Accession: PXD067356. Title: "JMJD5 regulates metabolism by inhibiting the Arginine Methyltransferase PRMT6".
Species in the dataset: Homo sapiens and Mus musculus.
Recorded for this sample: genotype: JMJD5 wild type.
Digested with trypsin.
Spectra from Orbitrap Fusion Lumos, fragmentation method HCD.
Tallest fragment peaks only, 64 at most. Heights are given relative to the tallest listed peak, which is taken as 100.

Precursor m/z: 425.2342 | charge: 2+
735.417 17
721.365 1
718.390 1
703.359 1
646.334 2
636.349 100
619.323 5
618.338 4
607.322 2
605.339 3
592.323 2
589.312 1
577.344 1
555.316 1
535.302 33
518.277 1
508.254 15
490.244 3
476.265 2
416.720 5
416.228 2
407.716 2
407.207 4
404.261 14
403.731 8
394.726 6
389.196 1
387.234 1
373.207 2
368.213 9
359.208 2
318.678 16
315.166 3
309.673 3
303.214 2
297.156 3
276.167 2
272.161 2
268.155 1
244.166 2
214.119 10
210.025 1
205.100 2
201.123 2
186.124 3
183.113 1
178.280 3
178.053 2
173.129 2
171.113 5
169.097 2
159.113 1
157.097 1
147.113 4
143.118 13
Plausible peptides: {"(+43.01)-AVTMTRK": "85%"}
Mods: carbamylation on the N-terminus; Chemical formula: C34H64N12O11S; Bond coverage: 6 of 6; Source protein: WD repeat and coiled-coil-containing protein (WDCP, Q9H6R7); Taxon: Homo sapiens; Stretches of unproven order: none
Peak labels:
  636.349 y5+
  535.302 y4+
  735.417 y6+
  318.678 y5++
  404.261 y3+
  214.119 b2+
  368.213 y6++
  416.720 precursor-NH3++
  619.323 y5-NH3+
  147.113 y1+
  618.338 y5-H2O+
  186.124 a2+
  490.244 int TMTR
  297.156 b3-H2O+
  309.673 y5-H2O++
  315.166 b3+
  201.123 int VT
  359.208 y6-H2O++
  173.129 int VT-CO
  416.228 precursor-H2O++
  303.214 y2+
  518.277 y4-NH3+
  703.359 b6+
  387.234 y3-NH3+
  268.155 y4++
  718.390 y6-NH3+
  389.196 int MTR
  183.113 int VT-H2O